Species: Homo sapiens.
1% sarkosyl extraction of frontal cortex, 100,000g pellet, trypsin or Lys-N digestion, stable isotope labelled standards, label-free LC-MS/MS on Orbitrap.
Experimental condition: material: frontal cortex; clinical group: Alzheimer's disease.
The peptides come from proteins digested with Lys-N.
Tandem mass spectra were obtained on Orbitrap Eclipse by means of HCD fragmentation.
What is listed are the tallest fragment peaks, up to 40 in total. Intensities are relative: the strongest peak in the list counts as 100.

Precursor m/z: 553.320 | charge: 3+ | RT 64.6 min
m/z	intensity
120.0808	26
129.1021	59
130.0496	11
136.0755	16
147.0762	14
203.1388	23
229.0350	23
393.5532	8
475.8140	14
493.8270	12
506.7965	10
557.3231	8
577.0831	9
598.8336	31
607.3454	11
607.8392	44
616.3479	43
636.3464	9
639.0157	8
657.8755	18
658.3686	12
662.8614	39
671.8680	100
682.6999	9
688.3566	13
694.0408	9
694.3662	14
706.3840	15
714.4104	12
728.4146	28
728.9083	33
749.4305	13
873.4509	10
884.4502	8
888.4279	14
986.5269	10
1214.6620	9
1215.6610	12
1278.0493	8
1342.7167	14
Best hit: KEVIGSRLETTQLLA
Estimated probability: 90%
Mods: none
Formula: C72H128N20O24
Explained intensity: 41%
Bond coverage: 5 of 14
Taxon: Homo sapiens
Precursor neutral mass: 1656.938 Da
Explained peaks:
203.1388	y2+
506.7965	b9++
557.3231	b10++
598.8336	b11-H2O++
607.8392	b11++
662.8614	b12-H2O++
671.8680	b12++
728.4146	b13++
1214.6620	b11+
1215.6610	b11+ isotope
1342.7167	b12+